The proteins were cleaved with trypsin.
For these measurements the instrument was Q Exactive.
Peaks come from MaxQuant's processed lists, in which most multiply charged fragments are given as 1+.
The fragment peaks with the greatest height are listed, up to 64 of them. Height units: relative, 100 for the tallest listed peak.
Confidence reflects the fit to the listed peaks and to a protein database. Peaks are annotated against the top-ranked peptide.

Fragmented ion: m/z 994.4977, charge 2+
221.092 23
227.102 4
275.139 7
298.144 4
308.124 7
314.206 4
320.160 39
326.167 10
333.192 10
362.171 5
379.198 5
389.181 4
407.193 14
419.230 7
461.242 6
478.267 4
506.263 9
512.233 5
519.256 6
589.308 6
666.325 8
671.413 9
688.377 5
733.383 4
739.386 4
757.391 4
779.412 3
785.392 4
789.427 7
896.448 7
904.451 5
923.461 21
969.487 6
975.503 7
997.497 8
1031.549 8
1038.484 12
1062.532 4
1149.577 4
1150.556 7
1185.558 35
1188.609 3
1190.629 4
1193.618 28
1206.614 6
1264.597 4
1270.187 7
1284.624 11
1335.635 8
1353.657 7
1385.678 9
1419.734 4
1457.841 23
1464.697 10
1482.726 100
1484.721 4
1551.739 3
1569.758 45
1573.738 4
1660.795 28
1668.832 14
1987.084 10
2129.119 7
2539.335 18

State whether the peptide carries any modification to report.
No, nothing to report.

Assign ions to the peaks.
y2 +WK (333.19), y4 +GE (519.26), y5 +F (666.33), y6 +L (779.41), y8 +GS (923.46), y9 +D (1038.48), y10 +F (1185.56), y11 +V (1284.62), y12 +T (1385.68), y13 +P (1482.73), y14 +S (1569.76), y15 +V (1668.83), b2 +GY (221.09), b3 +V (320.16), b4 +V (419.23), b5 +S (506.26), y14-H2O (1551.74), a5 (478.27), internal VFD (362.17)

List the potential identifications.
GYVVSPTVFDGSLFGEWK
Certainty: very strong, 99%

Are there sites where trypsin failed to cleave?
No missed sites.

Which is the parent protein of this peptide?
Methyltransferase domain-containing protein (NEMVEDRAFT_v1g223766, A7T8E8), residues 32 to 49; number of other genes with the same peptide: 1.